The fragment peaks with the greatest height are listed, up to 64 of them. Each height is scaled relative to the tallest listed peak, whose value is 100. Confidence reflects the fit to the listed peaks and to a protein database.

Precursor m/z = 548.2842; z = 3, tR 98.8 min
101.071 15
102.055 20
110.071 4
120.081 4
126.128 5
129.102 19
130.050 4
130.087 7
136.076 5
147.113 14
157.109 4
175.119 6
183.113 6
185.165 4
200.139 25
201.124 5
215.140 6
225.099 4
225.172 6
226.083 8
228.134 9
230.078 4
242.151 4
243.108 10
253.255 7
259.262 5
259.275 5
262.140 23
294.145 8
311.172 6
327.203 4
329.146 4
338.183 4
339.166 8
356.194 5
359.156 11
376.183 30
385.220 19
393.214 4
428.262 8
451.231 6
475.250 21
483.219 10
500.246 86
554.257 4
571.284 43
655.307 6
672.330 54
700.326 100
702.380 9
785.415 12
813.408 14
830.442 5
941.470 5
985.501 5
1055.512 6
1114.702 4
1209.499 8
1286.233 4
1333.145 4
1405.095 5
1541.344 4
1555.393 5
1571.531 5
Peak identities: y1 = 147.113, y2 = 262.140, y3 = 376.183, y4 = 475.250, y6 = 702.380, y7 = 830.442, b3 = 385.220, b4 = 500.246, b5 = 571.284, b6 = 700.326, b7 = 813.408, b8 = 941.470, b9 = 1055.512, y1-H2O = 129.102, y1-NH3 = 130.087, y3-NH3 = 359.156, b4-NH3 = 483.219, b5-NH3 = 554.257, a6 = 672.330, a7 = 785.415, internal NI-CO = 200.139, internal NI = 228.134, internal ND = 230.078, internal LQ = 242.151, internal QN = 243.108, internal NIV = 327.203, internal VND = 329.146, internal LQN = 356.194, immonium Q = 101.071, immonium E = 102.055
Leading candidate: RIDDAELQNIVNDK (prob. 0.99)
Elemental formula: C68H115N21O26; Theoretical neutral mass: 1641.8322 Da; Cleavages seen: 11 of 13; Protein: Transforming growth factor-beta-induced protein (MGAL_10B071309, A0A8B6C1U1); Measured neutral mass: 1641.831 Da; Residues the ladder does not order: R1-D3

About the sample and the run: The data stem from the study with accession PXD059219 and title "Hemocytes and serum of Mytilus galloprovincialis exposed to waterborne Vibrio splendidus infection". Sample organism: Mytilus galloprovincialis. The proteins had been digested by trypsin. The spectra were recorded on LTQ Orbitrap Elite.